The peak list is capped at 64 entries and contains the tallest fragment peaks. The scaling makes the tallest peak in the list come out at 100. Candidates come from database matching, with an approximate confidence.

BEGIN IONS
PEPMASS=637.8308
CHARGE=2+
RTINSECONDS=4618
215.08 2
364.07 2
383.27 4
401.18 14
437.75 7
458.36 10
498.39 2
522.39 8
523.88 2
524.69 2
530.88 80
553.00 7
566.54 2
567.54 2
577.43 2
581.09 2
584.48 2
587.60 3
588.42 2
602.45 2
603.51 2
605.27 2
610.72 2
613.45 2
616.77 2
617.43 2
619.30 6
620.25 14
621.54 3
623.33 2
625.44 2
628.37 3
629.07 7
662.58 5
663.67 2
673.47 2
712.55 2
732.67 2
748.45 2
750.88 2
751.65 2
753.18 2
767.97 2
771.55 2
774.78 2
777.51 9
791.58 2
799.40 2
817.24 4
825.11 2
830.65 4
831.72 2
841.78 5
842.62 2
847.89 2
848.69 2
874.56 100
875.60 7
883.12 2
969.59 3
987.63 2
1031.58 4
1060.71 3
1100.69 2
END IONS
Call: VDWPDGFGLLR
Conf.: 50%
Competing matches: VDWPDGFGLIR, probability 50%
Ion assignments (first sequence): b3 401.18 | y4 458.36 | b4 498.39 | y9^2 530.88 | b5 613.45 | parent-H2O^2 629.07 | y6 662.58 | y6 iso1 663.67 | y7 777.51 | b7-H2O 799.40 | b7 817.24 | y8 874.56 | y8 iso1 875.60 | b9-H2O 969.59 | b9 987.63 | y9 1060.71

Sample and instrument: Metaproteogenomics of a high-CO2 cold-water geyser groundwater community enriched in Gracilibacteria, sampled over a 12-day time series. Groundwater was sequentially filtered onto 0.2-µm and 0.1-µm filters; metaproteomes were measured for a time series of 0.2-µm filters, pooled size fractions and a bulk 0.1-µm filter to infer Gracilibacteria lifestyle from expressed proteins. Recorded for this sample: organism: groundwater microbial community; material: filtered groundwater biomass; setting: high-CO2 cold-water geyser groundwater; extract: SDS protein extract, in-gel tryptic digest. The enzyme used for digestion was trypsin. MS/MS on LTQ Orbitrap Elite, fragmentation by CID. MS2 resolution: low (0.5 m/z tolerance).